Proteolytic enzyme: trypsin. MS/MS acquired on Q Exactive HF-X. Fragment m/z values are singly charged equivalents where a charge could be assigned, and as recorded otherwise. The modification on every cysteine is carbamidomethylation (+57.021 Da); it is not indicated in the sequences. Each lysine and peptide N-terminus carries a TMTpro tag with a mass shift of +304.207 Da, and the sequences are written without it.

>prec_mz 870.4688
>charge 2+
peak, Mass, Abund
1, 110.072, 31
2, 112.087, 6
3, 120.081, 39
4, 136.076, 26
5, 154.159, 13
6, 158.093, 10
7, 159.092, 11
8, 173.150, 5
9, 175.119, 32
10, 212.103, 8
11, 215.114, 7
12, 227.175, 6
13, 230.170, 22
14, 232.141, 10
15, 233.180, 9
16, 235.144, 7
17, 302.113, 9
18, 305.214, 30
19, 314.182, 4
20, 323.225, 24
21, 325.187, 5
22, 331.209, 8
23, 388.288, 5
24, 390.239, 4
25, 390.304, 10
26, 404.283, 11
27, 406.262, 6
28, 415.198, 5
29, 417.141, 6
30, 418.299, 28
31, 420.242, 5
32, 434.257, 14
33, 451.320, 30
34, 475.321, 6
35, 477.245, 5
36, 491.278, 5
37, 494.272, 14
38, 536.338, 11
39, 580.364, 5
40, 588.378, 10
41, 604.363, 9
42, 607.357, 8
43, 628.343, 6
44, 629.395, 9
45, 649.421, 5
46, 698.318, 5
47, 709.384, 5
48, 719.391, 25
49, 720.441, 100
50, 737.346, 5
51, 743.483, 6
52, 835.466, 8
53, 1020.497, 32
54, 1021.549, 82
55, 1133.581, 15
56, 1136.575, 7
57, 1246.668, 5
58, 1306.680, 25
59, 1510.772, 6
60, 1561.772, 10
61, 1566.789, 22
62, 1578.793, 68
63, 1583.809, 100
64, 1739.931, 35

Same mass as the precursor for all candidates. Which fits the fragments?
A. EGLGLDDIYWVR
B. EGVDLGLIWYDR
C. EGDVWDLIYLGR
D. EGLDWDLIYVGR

Choose D, EGLDWDLIYVGR. In terms of matched b and y ions, the counts are 6 for A, 4 for B, 5 for C and 17 for D.

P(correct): 0.99
Fragment ions: {"R-NH3 immonium": 112.087, "Y immonium": 136.076, "y1-NH3": 158.093, "W immonium": 159.092, "y1": 175.119, "y2-NH3": 215.114, "int(LI)": 227.175, "y2": 232.141, "int(DW)": 302.113, "intact tag": 305.214, "y3-NH3": 314.182, "y3": 331.209, "int(LIY)": 390.239, "a1": 406.262, "int(LDW)": 415.198, "int(DWD)": 417.141, "b1": 434.257, "y4-NH3": 477.245, "b2": 491.278, "y4": 494.272, "b3": 604.363, "y5": 607.357, "b4": 719.391, "y6": 720.441, "y7": 835.466, "b6": 1020.497, "y8": 1021.549, "b7": 1133.581, "y9": 1136.575, "b8": 1246.668, "y11": 1306.680, "p": 1739.931}